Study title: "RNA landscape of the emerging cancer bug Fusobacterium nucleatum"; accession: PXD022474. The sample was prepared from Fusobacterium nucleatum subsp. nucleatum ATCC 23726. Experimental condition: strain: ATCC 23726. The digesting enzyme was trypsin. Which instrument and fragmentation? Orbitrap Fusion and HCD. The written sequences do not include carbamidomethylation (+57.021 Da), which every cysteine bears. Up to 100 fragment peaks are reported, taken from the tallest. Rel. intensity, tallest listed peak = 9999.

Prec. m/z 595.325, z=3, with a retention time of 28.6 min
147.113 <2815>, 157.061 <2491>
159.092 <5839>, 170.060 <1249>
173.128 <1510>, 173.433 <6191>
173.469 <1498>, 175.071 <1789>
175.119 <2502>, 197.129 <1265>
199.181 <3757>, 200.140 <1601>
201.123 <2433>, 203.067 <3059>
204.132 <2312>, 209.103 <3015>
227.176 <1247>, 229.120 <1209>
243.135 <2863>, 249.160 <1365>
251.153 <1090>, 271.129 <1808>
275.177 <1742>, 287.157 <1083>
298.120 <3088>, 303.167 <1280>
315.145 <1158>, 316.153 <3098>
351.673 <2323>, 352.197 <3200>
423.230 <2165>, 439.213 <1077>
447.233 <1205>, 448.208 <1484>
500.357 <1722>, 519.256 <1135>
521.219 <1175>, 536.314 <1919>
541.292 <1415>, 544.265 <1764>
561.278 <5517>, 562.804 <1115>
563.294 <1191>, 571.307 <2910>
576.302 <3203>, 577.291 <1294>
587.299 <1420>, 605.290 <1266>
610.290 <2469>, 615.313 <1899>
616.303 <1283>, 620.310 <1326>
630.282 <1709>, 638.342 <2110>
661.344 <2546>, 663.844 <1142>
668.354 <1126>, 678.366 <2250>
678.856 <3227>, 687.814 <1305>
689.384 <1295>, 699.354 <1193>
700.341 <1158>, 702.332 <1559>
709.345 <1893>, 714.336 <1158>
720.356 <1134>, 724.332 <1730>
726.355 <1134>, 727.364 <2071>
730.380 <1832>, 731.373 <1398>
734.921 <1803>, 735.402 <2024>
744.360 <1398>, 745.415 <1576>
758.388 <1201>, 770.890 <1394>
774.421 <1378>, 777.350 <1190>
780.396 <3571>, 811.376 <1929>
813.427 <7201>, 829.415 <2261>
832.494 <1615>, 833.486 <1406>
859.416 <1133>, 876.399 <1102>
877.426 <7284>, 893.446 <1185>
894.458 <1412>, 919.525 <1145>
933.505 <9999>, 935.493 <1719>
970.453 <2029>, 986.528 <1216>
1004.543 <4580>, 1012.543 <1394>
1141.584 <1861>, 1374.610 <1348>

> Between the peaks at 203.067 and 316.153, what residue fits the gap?
Observed 113.086, residue mass 113.084, matched to leucine or isoleucine (L/I).

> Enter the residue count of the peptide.
Residues: 16.

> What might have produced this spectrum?
SDIITLHAPFIKEN(deam)GK, 95%

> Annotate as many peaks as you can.
- y8, 933.505
- y9, 1004.543
- y5, 576.302
- internal TLH, 352.197
- b3, 316.153
- b2, 203.067
- y10++, 571.307
- y1, 147.113
- y2, 204.132
- y12++, 678.366
- y10, 1141.584
- internal PFIKEN(deam), 730.380
- y13++, 734.921
- a2, 175.071
- y4, 448.208
- y6, 689.384
- y9-H2O, 986.528

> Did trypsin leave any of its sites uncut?
Cleavage did not occur after K12; the total is 1.

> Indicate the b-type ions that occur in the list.
b2 and b3.

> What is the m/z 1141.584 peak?
m/z 1141.584 is assigned as y10, that is, the last 10 residues (HAPFIKENGK), charge 1+.